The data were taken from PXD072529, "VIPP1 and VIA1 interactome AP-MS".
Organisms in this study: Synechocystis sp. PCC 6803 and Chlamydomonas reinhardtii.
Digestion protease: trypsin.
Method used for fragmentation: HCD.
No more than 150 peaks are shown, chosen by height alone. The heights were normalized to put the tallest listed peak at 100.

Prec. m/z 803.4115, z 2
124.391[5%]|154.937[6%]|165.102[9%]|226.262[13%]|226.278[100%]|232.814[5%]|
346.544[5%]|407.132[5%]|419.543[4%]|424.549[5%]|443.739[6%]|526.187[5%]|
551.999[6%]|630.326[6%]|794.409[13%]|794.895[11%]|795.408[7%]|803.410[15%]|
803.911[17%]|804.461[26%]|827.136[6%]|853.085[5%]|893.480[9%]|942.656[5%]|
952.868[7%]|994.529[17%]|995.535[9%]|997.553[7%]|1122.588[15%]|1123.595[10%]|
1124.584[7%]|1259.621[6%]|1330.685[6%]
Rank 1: FQAHQTVLATGGYGR
Estimated confidence: 0.90
Chemical formula: C71H108N22O21
Cleavages seen: 6 of 14
Organism: Chlamydomonas reinhardtii
Order not shown by the fragments: F1-Q2, L8-R15
Interpreted peaks:
794.409	y8
893.480	y9
994.529	y10
1122.588	y11
630.326	y12^2+
1330.685	y13
794.895	parent-NH3^2+
803.410	parent^2+
795.408	y8 iso1
803.911	parent^2+ iso1
995.535	y10 iso1
1123.595	y11 iso1